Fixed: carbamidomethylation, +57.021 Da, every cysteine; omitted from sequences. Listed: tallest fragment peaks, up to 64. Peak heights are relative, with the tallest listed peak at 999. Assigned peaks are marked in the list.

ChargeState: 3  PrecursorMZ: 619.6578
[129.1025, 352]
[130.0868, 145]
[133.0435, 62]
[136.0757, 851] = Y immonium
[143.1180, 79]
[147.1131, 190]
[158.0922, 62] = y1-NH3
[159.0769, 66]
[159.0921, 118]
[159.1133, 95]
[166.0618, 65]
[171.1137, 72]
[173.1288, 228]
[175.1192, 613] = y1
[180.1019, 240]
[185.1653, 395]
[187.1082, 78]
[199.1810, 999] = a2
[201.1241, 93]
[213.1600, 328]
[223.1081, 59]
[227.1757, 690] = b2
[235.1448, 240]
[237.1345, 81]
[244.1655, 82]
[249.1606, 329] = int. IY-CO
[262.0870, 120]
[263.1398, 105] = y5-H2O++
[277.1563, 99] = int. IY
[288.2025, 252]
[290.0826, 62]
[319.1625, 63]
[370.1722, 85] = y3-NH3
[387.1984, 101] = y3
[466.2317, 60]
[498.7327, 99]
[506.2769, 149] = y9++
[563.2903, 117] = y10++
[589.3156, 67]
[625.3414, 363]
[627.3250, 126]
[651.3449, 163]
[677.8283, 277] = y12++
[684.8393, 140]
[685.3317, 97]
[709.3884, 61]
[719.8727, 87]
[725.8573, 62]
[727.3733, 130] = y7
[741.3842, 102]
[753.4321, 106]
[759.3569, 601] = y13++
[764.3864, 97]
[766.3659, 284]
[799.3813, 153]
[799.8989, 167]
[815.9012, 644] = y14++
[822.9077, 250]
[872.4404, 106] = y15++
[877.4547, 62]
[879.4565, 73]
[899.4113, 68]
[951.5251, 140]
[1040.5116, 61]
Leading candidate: LLIYS[+27.9949]NNQRPSGVPDR
Reliability: very likely, 85%
Also possible: something else [long shot, 15%]
Modifications: formylation on S5
Formula: C80H129N25O26
Calculated monoisotopic mass: 1855.9541 Da
Bond coverage: 9 of 15
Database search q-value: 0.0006
Residues the ladder does not order: S5-N6, Q8-R9, P10-V13, P14-D15

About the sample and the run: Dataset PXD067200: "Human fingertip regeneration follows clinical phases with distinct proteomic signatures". Species of origin: Homo sapiens. Experimental condition: material: wound fluid; clinical group: fingertip amputation wound; treatment: silicone finger cap. The digestion used trypsin. Instrument | Q Exactive HF.